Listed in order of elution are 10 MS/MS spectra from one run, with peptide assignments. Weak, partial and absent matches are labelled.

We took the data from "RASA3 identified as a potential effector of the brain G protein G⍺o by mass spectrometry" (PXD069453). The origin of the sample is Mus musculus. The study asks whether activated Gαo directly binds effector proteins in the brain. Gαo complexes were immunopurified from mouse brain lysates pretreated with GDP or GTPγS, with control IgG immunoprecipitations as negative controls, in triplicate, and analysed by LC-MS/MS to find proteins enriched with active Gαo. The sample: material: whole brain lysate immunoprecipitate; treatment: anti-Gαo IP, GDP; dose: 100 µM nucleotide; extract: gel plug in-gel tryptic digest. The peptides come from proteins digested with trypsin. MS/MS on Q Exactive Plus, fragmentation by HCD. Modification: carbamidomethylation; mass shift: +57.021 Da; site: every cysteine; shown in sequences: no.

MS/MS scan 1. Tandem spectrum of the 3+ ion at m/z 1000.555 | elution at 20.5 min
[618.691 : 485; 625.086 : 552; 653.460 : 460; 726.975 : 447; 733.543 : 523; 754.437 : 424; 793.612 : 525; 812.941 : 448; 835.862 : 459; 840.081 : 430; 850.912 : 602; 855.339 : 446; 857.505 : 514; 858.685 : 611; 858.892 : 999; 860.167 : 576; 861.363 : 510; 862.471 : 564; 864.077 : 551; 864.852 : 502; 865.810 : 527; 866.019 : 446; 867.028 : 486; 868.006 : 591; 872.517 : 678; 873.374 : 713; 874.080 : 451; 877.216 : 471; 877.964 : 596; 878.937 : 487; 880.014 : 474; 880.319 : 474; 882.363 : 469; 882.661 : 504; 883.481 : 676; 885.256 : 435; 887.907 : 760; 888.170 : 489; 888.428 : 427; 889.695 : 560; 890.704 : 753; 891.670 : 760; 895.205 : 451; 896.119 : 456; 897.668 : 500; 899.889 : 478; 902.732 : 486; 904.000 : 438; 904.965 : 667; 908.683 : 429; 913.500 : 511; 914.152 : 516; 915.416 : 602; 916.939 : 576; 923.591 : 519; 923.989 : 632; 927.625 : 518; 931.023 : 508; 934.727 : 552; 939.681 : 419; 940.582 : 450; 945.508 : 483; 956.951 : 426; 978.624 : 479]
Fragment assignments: none made
Match: not identified

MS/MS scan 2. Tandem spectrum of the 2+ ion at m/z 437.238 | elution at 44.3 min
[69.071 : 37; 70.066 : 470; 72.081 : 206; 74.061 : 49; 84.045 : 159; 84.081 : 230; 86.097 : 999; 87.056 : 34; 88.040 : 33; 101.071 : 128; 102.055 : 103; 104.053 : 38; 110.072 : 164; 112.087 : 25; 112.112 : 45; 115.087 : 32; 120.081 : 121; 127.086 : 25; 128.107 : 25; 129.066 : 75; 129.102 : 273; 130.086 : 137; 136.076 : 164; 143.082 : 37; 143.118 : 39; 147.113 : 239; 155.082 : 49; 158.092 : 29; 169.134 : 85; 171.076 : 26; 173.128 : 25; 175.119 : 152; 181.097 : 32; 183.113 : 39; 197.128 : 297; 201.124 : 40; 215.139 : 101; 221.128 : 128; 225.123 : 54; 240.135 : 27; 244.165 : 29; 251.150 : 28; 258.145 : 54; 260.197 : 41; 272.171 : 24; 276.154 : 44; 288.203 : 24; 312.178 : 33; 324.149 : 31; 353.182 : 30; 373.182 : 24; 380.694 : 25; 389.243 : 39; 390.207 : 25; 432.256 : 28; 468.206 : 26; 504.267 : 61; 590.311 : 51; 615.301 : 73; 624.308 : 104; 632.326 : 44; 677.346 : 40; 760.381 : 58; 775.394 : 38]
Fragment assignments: 147.113 (y1 +K), 276.154 (y2 +E), 389.243 (y3 +L), 504.267 (y4 +D), 632.326 (y5 +Q), 129.102 (y1-H2O), 130.086 (y1-NH3), 258.145 (y2-H2O), 615.301 (y5-NH3), 225.123 (b2-NH3), 353.182 (b3-NH3), 468.206 (b4-NH3), 101.071 (a1), 84.045 (imm E-H2O), 84.081 (imm K-NH3), 86.097 (imm L/I), 88.040 (imm D), 102.055 (imm E)
Match: QLQDLEK (prob. 75%) / LQQVEEK (prob. 10%) / QIQDLEK (prob. 5%)

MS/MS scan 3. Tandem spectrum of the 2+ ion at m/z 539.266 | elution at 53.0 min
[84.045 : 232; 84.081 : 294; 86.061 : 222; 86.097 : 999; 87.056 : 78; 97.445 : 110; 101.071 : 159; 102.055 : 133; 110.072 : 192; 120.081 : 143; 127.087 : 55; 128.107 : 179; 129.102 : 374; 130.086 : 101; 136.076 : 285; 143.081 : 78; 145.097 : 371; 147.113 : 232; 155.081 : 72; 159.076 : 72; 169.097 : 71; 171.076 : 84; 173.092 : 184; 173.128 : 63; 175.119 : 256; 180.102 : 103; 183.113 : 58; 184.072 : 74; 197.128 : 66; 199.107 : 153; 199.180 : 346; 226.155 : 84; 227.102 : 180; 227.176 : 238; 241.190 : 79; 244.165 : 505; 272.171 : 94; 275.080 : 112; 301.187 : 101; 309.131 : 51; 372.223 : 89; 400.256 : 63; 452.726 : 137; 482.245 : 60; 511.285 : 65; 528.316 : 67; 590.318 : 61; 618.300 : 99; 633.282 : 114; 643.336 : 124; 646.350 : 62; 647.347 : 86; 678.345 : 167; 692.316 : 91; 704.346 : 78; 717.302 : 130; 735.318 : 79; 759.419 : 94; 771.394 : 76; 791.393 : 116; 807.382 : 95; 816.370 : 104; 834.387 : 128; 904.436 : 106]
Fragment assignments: 147.113 (y1 +K), 678.345 (y6), 807.382 (y7 +E), 904.436 (y8 +P), 452.726 (y8++), 173.092 (b2 +AT), 129.102 (y1-H2O), 130.086 (y1-NH3), 155.081 (b2-H2O), 145.097 (a2), 84.045 (imm E-H2O), 84.081 (imm K-NH3), 87.056 (imm N), 102.055 (imm E)
Match: ATPEKSSNDK at M+1 (prob. 75%)

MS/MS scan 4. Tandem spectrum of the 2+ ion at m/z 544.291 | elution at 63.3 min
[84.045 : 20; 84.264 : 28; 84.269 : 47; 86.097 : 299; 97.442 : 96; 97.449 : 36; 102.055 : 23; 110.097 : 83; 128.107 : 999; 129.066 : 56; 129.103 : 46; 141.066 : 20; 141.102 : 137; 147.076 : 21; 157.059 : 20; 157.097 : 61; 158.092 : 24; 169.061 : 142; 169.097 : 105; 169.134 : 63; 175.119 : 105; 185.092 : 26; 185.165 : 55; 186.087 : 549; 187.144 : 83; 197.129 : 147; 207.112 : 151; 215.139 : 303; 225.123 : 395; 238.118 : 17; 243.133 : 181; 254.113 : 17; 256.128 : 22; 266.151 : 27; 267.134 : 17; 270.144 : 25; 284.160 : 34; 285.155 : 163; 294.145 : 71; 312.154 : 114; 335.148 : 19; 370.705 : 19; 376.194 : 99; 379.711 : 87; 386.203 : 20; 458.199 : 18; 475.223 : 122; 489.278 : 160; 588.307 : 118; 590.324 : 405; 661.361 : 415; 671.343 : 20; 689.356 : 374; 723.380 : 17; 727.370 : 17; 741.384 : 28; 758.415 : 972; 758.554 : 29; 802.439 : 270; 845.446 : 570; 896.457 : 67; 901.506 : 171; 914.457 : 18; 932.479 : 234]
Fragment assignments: none made
Match: no confident match

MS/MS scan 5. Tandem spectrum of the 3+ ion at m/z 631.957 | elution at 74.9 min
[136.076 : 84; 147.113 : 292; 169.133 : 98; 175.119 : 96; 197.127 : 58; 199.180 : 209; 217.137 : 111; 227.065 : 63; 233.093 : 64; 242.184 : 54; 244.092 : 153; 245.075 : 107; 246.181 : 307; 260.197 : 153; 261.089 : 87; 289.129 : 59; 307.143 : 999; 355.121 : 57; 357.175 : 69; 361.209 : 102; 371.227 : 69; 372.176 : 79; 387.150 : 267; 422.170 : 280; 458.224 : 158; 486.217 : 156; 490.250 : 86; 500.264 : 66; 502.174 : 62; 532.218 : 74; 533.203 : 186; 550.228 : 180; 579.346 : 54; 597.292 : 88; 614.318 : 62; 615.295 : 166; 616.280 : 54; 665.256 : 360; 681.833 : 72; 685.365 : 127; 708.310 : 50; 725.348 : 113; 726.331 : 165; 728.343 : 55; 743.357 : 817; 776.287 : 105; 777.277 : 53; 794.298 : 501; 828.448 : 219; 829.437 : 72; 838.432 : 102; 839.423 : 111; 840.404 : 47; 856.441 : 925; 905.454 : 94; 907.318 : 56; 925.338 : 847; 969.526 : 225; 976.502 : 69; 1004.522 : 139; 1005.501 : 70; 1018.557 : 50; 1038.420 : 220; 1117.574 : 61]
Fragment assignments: none made
Match: no confident match

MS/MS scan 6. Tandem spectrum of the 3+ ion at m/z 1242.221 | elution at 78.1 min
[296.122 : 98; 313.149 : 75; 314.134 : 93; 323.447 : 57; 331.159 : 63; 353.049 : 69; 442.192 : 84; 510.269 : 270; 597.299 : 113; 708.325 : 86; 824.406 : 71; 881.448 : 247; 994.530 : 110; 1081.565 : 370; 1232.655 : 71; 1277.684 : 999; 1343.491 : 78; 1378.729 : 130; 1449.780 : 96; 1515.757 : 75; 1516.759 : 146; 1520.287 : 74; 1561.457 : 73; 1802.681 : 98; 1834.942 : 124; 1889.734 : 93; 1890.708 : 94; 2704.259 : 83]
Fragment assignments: none made
Match: no reliable match

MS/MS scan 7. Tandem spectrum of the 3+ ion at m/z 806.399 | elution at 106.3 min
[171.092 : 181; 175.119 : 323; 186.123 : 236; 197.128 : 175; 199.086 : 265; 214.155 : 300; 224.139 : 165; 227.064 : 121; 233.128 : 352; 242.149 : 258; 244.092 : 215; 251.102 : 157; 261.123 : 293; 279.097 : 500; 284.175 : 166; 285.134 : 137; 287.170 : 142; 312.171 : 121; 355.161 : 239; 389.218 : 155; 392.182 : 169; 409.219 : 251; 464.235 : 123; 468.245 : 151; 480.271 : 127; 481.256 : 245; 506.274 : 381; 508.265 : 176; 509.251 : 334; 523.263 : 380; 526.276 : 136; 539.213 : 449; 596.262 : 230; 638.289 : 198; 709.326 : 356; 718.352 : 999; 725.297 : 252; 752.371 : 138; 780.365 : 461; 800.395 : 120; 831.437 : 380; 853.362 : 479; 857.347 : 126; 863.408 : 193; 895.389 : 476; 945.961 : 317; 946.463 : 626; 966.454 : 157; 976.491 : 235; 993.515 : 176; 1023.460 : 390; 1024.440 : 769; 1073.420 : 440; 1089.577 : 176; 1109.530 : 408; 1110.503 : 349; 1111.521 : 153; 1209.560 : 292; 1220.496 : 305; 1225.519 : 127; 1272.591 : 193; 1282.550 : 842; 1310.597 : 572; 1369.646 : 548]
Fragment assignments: none made
Match: unidentified

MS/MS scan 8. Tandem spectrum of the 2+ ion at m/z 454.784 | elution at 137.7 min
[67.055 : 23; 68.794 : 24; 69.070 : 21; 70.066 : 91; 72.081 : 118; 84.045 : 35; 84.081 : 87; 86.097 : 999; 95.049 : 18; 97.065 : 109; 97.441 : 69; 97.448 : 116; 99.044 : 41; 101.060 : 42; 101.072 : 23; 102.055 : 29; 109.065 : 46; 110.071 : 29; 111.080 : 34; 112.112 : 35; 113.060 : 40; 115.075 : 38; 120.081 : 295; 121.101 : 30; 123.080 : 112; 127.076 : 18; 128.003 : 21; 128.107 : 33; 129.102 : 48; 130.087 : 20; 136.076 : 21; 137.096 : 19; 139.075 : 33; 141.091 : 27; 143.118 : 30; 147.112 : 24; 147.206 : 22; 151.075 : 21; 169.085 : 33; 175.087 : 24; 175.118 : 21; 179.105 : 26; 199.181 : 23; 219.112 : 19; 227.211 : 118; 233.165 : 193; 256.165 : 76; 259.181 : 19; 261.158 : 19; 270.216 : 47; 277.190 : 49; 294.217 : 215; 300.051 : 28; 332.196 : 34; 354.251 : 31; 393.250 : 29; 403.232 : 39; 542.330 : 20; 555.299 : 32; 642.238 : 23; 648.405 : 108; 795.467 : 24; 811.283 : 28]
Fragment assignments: 147.112 (y1 +K), 393.250 (y3 +FV), 648.405 (y6 +ALA), 795.467 (y7 +F), 261.158 (b2 +IF), 332.196 (b3 +A), 129.102 (y1-H2O), 130.087 (y1-NH3), 233.165 (a2), 219.112 (internal FA), 256.165 (internal ALA), 403.232 (internal FALA), 72.081 (imm V), 84.081 (imm K-NH3), 86.097 (imm L/I), 120.081 (imm F)
Match: IFALAFVK (prob. 45%)

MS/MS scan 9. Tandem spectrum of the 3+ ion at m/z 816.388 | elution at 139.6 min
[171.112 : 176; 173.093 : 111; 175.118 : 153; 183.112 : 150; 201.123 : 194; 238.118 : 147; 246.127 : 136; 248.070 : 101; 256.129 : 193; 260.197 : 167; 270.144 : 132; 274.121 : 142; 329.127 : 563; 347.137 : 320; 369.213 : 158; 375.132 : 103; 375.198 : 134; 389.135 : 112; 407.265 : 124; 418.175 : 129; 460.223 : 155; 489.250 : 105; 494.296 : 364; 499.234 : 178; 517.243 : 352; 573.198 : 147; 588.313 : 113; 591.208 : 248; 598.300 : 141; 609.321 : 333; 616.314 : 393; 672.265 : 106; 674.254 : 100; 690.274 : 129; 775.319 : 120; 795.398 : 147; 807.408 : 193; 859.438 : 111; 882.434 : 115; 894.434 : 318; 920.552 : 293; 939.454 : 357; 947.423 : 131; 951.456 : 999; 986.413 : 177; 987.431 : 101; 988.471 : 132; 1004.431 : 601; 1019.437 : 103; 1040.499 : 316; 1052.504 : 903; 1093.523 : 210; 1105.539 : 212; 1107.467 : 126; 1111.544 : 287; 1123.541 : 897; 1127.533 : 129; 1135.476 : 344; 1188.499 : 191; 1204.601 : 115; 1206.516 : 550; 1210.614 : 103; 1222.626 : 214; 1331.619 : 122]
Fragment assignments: none made
Match: no peptide assigned

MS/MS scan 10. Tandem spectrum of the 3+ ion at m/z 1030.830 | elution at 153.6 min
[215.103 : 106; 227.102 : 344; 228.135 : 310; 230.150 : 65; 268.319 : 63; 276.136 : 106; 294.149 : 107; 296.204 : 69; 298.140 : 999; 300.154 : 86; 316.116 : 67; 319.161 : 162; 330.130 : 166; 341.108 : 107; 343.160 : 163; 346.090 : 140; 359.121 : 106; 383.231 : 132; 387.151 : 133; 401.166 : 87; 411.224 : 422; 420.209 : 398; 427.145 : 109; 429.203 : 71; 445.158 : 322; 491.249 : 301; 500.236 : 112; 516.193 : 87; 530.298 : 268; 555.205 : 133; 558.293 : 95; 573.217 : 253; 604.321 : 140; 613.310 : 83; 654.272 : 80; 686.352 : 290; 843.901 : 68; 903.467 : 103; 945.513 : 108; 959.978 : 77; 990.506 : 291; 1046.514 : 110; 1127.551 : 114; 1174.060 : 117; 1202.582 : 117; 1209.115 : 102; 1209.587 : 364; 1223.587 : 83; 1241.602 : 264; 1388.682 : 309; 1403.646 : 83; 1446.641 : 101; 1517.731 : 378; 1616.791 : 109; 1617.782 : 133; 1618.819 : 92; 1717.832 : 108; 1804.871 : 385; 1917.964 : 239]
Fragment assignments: none made
Match: no confident match